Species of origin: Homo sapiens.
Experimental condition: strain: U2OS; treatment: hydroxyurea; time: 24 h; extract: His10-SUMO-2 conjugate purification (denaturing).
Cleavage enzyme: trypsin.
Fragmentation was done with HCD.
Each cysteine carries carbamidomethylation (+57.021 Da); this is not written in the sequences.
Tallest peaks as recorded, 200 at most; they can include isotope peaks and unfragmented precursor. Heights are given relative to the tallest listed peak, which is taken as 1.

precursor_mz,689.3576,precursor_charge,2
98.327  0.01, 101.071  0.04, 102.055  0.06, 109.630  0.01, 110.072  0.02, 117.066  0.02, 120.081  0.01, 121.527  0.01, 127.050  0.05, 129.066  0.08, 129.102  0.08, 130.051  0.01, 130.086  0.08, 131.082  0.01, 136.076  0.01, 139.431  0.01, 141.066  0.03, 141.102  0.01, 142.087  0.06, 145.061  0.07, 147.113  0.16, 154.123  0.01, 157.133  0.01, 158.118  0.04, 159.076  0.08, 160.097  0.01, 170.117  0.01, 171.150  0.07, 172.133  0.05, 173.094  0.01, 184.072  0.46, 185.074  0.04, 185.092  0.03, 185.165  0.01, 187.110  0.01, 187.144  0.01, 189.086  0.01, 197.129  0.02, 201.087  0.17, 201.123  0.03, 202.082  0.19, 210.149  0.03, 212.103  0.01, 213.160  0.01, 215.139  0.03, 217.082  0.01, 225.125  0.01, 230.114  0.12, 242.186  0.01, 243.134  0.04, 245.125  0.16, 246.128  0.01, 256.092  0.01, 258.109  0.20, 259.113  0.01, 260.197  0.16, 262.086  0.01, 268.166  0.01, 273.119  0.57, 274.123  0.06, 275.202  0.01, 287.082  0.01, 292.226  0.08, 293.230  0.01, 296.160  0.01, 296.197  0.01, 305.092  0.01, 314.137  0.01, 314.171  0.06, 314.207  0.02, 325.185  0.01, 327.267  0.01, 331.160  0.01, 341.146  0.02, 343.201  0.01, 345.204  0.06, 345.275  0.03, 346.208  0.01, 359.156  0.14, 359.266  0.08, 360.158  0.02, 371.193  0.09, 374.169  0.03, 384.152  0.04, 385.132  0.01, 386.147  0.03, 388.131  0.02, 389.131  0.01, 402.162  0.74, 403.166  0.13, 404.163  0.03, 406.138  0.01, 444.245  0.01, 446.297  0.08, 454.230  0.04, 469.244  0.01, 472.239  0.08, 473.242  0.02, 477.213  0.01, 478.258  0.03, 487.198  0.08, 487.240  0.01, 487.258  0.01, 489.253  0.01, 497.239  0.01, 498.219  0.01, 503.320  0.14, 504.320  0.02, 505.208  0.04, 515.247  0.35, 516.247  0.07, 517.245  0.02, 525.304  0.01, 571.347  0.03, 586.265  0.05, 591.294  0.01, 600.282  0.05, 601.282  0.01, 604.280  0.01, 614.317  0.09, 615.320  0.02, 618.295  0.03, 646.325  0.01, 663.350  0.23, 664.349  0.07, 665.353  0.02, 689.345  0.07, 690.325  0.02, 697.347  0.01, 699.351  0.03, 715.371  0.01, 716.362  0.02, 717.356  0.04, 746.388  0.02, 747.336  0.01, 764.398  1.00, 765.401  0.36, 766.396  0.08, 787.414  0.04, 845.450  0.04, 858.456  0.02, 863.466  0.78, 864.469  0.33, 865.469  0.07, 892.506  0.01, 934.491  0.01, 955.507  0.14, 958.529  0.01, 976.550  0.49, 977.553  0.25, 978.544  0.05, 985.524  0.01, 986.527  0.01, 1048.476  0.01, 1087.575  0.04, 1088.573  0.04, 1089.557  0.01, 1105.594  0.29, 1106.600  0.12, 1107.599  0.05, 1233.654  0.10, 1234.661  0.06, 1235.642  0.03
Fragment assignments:
147.113 → y1
260.197 → y2
359.266 → y3
446.297 → y4
503.320 → y5
663.350 → y6
764.398 → y7
863.466 → y8
976.550 → y9
1105.594 → y10
1233.654 → y12
145.061 → b1
202.082 → b2
273.119 → b3
402.162 → b4
515.247 → b5
614.317 → b6
129.102 → y1-H2O
130.086 → y1-NH3
242.186 → y2-H2O
646.325 → y6-NH3
746.388 → y7-H2O
845.450 → y8-H2O
1087.575 → y10-H2O
1088.573 → y10-NH3
184.072 → b2-H2O
384.152 → b4-H2O
497.239 → b5-H2O
697.347 → b7-H2O
117.066 → a1
245.125 → a3
374.169 → a4
101.071 → internal-GA-CO
129.066 → internal-GA
173.094 → internal-AE-CO
185.165 → internal-LV-CO
187.110 → internal-SV
201.087 → internal-AE
201.123 → internal-VT
213.160 → internal-LV
215.139 → internal-EL-CO
225.125 → internal-EL-H2O
243.134 → internal-EL
258.109 → internal-GAE
262.086 → internal-TC
287.082 → internal-CGS-H2O
296.160 → internal-AEL-H2O
296.197 → internal-LVT-H2O
305.092 → internal-CGS
314.171 → internal-AEL
314.207 → internal-LVT
371.193 → internal-GAEL
404.163 → internal-CGSV
406.138 → internal-TCGS
102.055 → E immonium
185.074 → b2-H2O M+1
246.128 → a3 M+1
259.113 → internal-GAE M+1
274.123 → b3 M+1
403.166 → b4 M+1
504.320 → y5 M+1
516.247 → b5 M+1
517.245 → b5 M+2
615.320 → b6 M+1
664.349 → y6 M+1
665.353 → y6 M+2
765.401 → y7 M+1
864.469 → y8 M+1
865.469 → y8 M+2
977.553 → y9 M+1
1106.600 → y10 M+1
1107.599 → y10 M+2
1234.661 → y12 M+1
Proposed peptide: (carb)-TGAELVTCGSVLK - near certain, 99%
Calculated monoisotopic mass: 1376.6970 Da
Precursor mass error: +2.7 ppm
Intensity explained: 79%
Source protein: Stromal cell-derived factor 2-like protein 1 (SDF2L1, Q9HCN8)
Residues: 31-43
Protein's organism: Homo sapiens
Precursor neutral mass: 1376.701 Da
Order taken from the database: none